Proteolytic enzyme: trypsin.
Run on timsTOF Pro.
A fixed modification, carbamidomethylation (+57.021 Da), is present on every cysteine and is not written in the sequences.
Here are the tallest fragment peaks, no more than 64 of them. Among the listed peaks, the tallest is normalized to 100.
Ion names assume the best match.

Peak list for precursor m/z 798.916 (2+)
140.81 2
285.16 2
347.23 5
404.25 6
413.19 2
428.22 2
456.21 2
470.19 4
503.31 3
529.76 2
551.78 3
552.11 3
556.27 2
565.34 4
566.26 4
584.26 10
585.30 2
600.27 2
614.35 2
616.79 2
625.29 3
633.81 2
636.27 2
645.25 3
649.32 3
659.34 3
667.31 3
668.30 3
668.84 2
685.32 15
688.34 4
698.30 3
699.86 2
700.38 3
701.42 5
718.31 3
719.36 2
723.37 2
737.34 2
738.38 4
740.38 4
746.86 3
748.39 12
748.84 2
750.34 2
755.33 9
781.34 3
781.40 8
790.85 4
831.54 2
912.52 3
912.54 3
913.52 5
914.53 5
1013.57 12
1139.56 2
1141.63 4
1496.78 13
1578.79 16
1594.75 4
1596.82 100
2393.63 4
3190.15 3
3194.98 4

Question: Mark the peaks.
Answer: {"1596.82": "p", "685.32": "b6", "1013.57": "y10", "748.39": "y14++", "584.26": "b5", "404.25": "y4", "347.23": "y3", "701.42": "y7", "566.26": "b5-H2O", "1141.63": "y11", "565.34": "internal-PPTVGL", "781.34": "b7-H2O", "668.30": "b6-NH3", "667.31": "b6-H2O", "503.31": "y5", "912.52": "y9", "456.21": "b4", "699.86": "y13++"}

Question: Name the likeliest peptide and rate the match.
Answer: TPQEQTNPPTVGLSK (firm, 99%)